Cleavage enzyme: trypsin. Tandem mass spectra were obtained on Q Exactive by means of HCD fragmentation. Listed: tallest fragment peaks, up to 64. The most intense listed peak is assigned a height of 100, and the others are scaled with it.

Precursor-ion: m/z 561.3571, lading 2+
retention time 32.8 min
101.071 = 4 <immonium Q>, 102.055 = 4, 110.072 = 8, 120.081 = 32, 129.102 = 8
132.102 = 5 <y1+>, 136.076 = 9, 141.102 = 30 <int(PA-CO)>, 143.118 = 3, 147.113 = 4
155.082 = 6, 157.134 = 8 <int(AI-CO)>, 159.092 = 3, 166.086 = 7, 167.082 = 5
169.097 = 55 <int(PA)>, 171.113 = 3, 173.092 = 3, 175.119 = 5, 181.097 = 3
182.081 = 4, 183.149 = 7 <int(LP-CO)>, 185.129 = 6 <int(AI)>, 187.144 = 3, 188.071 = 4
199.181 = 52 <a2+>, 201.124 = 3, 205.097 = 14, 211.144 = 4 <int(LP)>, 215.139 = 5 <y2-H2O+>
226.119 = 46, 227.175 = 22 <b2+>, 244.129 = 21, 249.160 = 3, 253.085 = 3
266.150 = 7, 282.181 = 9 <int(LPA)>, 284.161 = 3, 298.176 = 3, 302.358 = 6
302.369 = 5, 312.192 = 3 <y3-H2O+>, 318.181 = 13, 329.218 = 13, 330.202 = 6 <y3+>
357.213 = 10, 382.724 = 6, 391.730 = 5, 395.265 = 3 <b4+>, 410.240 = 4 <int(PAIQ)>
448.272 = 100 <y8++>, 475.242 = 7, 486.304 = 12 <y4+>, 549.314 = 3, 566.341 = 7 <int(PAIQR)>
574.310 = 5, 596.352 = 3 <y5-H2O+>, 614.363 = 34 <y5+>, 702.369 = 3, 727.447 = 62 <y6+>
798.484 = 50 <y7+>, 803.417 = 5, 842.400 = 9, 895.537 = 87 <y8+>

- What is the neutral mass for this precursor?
  First m/z − 1.00728, then × 2: 1120.700 Da.

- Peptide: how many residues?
  The peptide is 10 residues long.

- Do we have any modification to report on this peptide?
  Modifications to report: none.

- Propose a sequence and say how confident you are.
  1. ILPAIQRPTL - very strong, 99%

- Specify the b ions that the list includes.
  b2 and b4.

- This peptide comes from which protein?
  UDP-N-acetylmuramate--L-alanine ligase (murC, Q5ZSA5), residues 235 to 244.